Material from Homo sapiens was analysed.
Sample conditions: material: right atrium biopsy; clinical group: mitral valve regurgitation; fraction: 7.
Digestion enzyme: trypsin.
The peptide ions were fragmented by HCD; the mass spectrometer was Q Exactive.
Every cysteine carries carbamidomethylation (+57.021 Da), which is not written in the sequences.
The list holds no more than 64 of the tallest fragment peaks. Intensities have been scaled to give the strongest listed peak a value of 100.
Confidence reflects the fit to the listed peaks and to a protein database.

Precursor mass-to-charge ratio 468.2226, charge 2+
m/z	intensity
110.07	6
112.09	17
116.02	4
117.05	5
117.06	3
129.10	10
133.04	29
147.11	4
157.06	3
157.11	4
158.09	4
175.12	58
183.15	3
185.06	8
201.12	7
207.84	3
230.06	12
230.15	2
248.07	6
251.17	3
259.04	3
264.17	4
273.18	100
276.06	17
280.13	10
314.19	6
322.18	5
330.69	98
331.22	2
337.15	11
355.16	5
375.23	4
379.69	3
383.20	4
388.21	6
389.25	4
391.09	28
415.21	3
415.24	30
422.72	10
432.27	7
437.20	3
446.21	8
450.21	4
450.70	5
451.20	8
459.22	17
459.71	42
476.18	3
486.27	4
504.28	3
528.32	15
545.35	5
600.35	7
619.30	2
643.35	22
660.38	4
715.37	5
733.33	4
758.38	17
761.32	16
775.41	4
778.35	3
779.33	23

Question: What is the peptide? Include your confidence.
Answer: CDDLTRR (almost certain)

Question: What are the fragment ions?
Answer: y4(2+) = 273.18, y5(2+) = 330.69, y1 = 175.12, precursor-17(2+) = 459.71, y3-17 = 415.24, a1 = 133.04, b3 = 391.09, y5-17 = 643.35, y6-17 = 758.38, precursor-18(2+) = 459.22, imm. R-17 = 112.09, b2 = 276.06, b6 = 761.32, y4-17 = 528.32, y3 = 432.27, y2-17 = 314.19, a2 = 248.07, y6(2+) = 388.21, y4 = 545.35, y5-17(2+) = 322.18, int. DLTR = 486.27, y1-17 = 158.09, a6 = 733.33, y4-18(2+) = 264.17, y5 = 660.38, y6 = 775.41, y1-18 = 157.11, y6-17(2+) = 379.69, y2 = 331.22

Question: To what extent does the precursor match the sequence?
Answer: Error +1.7 ppm vs. calculated m/z 468.2218.

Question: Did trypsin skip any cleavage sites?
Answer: 1, located after R6.

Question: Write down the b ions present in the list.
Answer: b2, b3 and b6.